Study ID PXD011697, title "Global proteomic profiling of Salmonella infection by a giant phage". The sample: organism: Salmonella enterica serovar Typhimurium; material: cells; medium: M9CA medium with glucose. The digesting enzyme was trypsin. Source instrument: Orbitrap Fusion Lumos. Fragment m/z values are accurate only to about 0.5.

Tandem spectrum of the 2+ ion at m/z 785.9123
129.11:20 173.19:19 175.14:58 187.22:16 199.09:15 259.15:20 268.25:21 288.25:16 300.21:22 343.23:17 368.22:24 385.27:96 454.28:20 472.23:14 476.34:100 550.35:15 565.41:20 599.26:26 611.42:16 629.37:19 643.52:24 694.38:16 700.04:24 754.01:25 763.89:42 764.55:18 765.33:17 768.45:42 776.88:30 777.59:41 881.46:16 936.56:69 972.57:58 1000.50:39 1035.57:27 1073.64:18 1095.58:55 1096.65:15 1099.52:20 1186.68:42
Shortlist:
- [Acetyl]-RADITPANVDTVTR, probability 85%
Molecular formula: C65H111N21O24 | Calculated monoisotopic mass: 1569.8111 Da | Explained intensity: 47% | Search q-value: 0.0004 | Measured neutral mass: 1569.810 Da | Order taken from the database: A2-D3, P6-N8, V9-D10, T11-T13
Annotation:
129.11 20 ?
173.19 19 ?
175.14 58 y1
187.22 16 ?
199.09 15 b1
259.15 20 y2-NH3
268.25 21 ?
288.25 16 ?
300.21 22 ?
343.23 17 ?
368.22 24 b3-NH3
385.27 96 b3
454.28 20 ?
472.23 14 ?
476.34 100 y4
550.35 15 ?
565.41 20 ?
599.26 26 b5
611.42 16 ?
629.37 19 ?
643.52 24 ?
694.38 16 ?
700.04 24 ?
754.01 25 ?
763.89 42 ?
764.55 18 ?
765.33 17 ?
768.45 42 ?
776.88 30 p-H2O++
777.59 41 ?
881.46 16 b8
936.56 69 ?
972.57 58 y9
1000.50 39 ?
1035.57 27 ?
1073.64 18 y10
1095.58 55 b10
1096.65 15 b10 13C
1099.52 20 ?
1186.68 42 y11